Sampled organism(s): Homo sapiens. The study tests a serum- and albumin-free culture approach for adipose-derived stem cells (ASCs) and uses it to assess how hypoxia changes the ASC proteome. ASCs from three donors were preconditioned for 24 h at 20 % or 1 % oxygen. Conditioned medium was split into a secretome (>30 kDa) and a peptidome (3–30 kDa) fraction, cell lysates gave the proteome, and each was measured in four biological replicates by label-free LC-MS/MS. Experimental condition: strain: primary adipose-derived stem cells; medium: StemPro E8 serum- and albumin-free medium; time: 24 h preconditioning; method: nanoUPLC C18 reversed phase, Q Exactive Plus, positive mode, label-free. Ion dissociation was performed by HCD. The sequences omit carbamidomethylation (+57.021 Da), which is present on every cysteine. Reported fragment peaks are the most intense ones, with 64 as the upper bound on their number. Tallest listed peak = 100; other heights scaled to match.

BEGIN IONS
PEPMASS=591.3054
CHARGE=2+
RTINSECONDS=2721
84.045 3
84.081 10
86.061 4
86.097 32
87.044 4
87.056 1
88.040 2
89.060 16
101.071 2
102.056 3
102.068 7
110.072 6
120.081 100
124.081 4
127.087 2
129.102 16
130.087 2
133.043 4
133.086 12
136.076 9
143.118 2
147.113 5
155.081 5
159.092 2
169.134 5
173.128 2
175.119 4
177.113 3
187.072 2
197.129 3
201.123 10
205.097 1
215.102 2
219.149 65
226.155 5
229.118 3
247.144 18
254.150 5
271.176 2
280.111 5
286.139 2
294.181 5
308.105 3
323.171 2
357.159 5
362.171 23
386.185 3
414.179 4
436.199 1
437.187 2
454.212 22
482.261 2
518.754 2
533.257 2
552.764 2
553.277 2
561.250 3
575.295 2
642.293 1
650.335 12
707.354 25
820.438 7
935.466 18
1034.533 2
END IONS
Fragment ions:
y1 +K 147.113
y2 +F 294.181
y3 +C 454.212
y4 +V 553.277
y5 +P 650.335
y6 +G 707.354
y7 +I 820.438
y8 +D 935.466
y9 +V 1034.533
b2 +FV 247.144
b3 +D 362.171
y1-H2O 129.102
y1-NH3 130.087
y3-H2O 436.199
y3-NH3 437.187
a2 219.149
int(GP-CO) 127.087
int(GP) 155.081
int(PV-CO) 169.134
int(PV) 197.129
int(DI-CO) 201.123
int(VD) 215.102
int(DI) 229.118
int(GPV) 254.150
int(CF-CO) 280.111
int(DIG) 286.139
int(CF) 308.105
int(PVC) 357.159
int(GPVC) 414.179
K-NH3 immonium 84.081
L/I immonium 86.097
D immonium 88.040
F immonium 120.081
C(cam) immonium 133.043
Hits:
1) FVDIGPVCFK	almost certain
PTMs: only the fixed ones | Precursor error: +1.0 ppm | Bond coverage: 9 of 9 | Protein: Collagen alpha-2(I) chain (COL1A2, P08123) | Protein positions: 1357-1366 | Organism: Homo sapiens | Precursor neutral mass: 1180.596 Da | Stretches of unproven order: none